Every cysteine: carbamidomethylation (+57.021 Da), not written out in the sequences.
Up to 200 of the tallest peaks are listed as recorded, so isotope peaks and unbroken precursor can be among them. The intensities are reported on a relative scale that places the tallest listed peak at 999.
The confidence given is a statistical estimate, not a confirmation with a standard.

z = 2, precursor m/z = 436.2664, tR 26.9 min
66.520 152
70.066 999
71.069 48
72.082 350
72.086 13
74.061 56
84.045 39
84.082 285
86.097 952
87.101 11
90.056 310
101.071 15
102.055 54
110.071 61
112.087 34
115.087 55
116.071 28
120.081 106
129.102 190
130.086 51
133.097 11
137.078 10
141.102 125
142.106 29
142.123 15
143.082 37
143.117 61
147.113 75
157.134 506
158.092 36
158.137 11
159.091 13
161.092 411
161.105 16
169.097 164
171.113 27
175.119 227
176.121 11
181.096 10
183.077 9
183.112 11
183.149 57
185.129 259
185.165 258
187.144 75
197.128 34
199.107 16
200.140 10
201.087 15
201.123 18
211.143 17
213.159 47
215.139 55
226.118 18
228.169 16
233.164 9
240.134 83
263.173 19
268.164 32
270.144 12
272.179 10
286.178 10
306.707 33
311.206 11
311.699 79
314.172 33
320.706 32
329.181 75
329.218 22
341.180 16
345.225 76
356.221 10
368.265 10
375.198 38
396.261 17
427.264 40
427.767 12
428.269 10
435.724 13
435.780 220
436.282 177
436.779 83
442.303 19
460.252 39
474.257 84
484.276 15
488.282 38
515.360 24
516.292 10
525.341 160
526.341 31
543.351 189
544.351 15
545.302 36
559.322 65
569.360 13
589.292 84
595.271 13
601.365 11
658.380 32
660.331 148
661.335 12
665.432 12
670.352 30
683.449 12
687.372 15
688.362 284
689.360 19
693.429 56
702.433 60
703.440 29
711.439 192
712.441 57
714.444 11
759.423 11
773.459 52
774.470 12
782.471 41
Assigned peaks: 90.056 is y1 | 161.092 is y2 | 329.181 is y4 | 228.169 is b2 | 329.218 is b3 | 442.303 is b4 | 543.351 is b5 | 272.179 is b5^2 | 320.706 is b6^2 | 711.439 is b7 | 356.221 is b7^2 | 782.471 is b8 | 143.082 is y2-H2O | 211.143 is b2-NH3 | 311.206 is b3-H2O | 525.341 is b5-H2O | 263.173 is b5-H2O^2 | 311.699 is b6-H2O^2 | 693.429 is b7-H2O | 683.449 is a7 | 427.264 is precursor-H2O^2 | 141.102 is internal PA-CO | 169.097 is internal PA | 171.113 is internal TP-CO | 181.096 is internal TP-H2O | 183.112 is internal VT-H2O | 187.144 is internal TL-CO | 197.128 is internal TL-H2O | 199.107 is internal TP | 201.123 is internal VT | 215.139 is internal TL | 240.134 is internal PAA | 270.144 is internal TPA | 341.180 is internal TPAA | 70.066 is imm(P) | 72.082 is imm(V) | 74.061 is imm(T) | 84.082 is imm(K-NH3) | 86.097 is imm(L/I) | 71.069 is imm(P) M+1 | 87.101 is imm(L/I) M+1 | 142.106 is internal PA-CO M+1 | 427.767 is precursor-H2O^2 M+1 | 428.269 is precursor-H2O^2 M+2 | 526.341 is b5-H2O M+1 | 544.351 is b5 M+1 | 712.441 is b7 M+1
Best candidate: KVTLTPAAA (firm, 99%)
Formula: C39H70N10O12 | Monoisotopic mass: 870.5175 Da | Precursor mass error: +0.9 ppm | Intensity explained: 55% | Cleavages seen: 7 of 8 | Species: Myxococcus xanthus | Measured neutral mass: 870.518 Da | Residues the ladder does not order: K1-V2

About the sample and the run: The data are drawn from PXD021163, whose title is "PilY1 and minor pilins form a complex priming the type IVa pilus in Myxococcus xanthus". Sample organism: Myxococcus xanthus DK 1622. Recorded for this sample: strain: DK1622 derivative. The proteins were cleaved with trypsin. The experiment used Q Exactive as its mass spectrometer.